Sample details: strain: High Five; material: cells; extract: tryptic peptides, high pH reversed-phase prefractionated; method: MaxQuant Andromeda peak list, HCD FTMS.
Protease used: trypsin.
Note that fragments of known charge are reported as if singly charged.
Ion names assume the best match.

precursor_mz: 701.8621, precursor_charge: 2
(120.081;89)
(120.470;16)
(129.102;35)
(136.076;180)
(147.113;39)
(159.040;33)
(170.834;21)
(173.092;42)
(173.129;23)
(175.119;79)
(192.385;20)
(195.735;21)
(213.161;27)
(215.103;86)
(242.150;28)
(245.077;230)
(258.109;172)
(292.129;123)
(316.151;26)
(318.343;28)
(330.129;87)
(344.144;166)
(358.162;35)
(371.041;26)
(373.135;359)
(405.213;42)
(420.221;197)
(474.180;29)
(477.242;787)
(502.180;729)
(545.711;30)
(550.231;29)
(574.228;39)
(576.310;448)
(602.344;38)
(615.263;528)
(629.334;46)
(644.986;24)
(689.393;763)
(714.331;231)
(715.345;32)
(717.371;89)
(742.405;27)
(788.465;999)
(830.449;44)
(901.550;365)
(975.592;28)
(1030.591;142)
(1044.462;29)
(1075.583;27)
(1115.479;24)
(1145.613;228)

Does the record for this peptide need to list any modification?
Modified: yes (carbamylation on the N-terminus).

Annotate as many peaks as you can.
{"y8": 788.465, "y5": 477.242, "y7": 689.393, "b4": 502.180, "b5": 615.263, "y6": 576.310, "y9": 901.550, "b3": 373.135, "b6": 714.331, "internal DE": 245.077, "y11": 1145.613, "y4": 420.221, "b2": 258.109, "internal VDE": 344.144, "y10": 1030.591, "internal VD": 215.103, "y1": 175.119, "internal DEI": 358.162, "b1": 159.040, "a4": 474.180, "internal IV": 213.161}

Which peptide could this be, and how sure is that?
1. [Carbamyl]-DVDEIVLVGGSTR - very likely, 90%

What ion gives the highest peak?
It is y8 at m/z 788.465: the last 8 residues (VLVGGSTR), charge 1+.

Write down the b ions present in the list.
b1, b2, b3, b4, b5 and b6.

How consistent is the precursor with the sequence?
Against the calculated m/z of 701.8623, the error is -0.2 ppm.